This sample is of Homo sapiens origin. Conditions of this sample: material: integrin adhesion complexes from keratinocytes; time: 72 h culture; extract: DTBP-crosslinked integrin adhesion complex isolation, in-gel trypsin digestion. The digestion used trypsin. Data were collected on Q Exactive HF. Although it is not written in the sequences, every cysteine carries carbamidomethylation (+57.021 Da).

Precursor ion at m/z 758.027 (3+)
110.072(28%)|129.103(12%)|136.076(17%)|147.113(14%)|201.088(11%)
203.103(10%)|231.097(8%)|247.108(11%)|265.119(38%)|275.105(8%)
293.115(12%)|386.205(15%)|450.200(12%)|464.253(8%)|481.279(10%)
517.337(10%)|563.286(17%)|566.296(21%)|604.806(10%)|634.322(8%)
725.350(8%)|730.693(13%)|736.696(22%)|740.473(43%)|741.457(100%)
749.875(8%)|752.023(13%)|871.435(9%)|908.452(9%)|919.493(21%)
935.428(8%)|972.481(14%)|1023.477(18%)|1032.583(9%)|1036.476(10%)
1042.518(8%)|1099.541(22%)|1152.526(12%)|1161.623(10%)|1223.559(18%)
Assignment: TEELNREVAGHTEQLQM(ox)S(fo)R (very low, 35%)
Neutral mass: 2271.059 Da
What each peak is: [(110.072, "imm H"), (203.103, "a2"), (231.097, "b2"), (736.696, "precursor-CH4SO+++"), (752.023, "precursor-H2O+++"), (871.435, "y7-CH4SO"), (935.428, "y7"), (972.481, "y8-CH4SO"), (1036.476, "y8"), (1042.518, "b9"), (1099.541, "b10")]